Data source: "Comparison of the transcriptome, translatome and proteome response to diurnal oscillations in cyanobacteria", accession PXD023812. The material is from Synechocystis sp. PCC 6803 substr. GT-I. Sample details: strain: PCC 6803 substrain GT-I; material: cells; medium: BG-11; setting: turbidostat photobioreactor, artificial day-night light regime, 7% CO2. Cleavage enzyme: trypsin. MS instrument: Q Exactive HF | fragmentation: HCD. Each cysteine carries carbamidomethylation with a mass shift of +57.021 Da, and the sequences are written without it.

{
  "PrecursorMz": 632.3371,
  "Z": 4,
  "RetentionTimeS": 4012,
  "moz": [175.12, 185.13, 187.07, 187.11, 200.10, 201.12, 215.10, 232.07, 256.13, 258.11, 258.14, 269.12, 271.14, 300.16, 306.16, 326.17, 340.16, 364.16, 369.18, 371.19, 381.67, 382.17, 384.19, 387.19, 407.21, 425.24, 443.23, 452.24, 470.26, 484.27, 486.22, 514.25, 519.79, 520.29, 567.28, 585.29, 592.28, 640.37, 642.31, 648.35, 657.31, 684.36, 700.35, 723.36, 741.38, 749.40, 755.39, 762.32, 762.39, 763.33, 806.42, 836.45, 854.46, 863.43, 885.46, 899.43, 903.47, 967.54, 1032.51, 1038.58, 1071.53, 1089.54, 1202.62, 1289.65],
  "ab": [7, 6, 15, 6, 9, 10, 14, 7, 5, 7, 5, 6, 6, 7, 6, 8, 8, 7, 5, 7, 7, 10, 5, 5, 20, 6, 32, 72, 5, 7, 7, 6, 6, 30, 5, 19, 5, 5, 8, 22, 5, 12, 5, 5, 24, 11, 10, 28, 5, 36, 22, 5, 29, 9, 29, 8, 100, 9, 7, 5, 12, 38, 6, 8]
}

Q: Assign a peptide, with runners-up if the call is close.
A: VDLGEAVGIIAAQSIGEPGTQLTMR (confidence 99%)

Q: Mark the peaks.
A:
y1 +R 175.12
y2 +M 306.16
y3 +T 407.21
y4 +L 520.29
y5 +Q 648.35
y6 +T 749.40
y7 +G 806.42
y8 +P 903.47
y8^2+ 452.24
y9 +E 1032.51
y10 +G 1089.54
y11 +I 1202.62
y12 +S 1289.65
b2 +VD 215.10
b5 +LGE 514.25
b6 +A 585.29
b7 +V 684.36
b8 +G 741.38
b9 +I 854.46
b10 +I 967.54
b11 +A 1038.58
y8-18 885.46
y8-18^2+ 443.23
y10-18 1071.53
y13-18^2+ 700.35
b6-18 567.28
b8-18 723.36
b9-18 836.45
a2 187.11
internal-IA 185.13
internal-GE 187.07
internal-AQ 200.10
internal-SI 201.12
internal-PGT 256.13
internal-GEA 258.11
internal-SIG 258.14
internal-AAQ 271.14
internal-LGE 300.16
internal-LGEA 371.19
internal-PGTQ 384.19
internal-SIGE 387.19

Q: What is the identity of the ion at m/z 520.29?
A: Assignment for m/z 520.29: y4, i.e. the last 4 residues (LTMR), charge 1+.

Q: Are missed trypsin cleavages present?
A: No missed cleavages.

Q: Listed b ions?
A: b2, b5, b6, b7, b8, b9, b10 and b11.